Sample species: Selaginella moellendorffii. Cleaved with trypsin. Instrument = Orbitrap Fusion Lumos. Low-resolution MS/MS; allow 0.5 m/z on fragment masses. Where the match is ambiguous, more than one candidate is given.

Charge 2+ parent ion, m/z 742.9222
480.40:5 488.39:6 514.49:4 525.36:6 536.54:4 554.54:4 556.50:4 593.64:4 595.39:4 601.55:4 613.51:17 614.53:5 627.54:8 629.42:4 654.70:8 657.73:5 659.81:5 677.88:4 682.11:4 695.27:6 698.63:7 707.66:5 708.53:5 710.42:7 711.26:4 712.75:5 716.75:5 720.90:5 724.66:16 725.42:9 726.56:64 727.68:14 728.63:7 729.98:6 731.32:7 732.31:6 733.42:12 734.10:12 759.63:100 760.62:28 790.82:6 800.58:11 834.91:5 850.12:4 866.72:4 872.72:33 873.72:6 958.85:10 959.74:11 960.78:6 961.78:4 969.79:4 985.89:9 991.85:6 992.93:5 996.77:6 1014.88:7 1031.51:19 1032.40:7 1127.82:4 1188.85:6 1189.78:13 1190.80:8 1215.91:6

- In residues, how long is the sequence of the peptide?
  It has 14 residues.

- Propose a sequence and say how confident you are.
  * AVVDDILPPAFLSK | 0.99

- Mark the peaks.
  759.63 -> y7+; 872.72 -> y8+; 985.89 -> y9+; 1215.91 -> y11+; 613.51 -> b6+; 726.56 -> b7+; 595.39 -> b6-H2O+; 708.53 -> b7-H2O+; 734.10 -> precursor-H2O++; 614.53 -> b6+ 13C; 727.68 -> b7+ 13C; 760.62 -> y7+ 13C; 873.72 -> y8+ 13C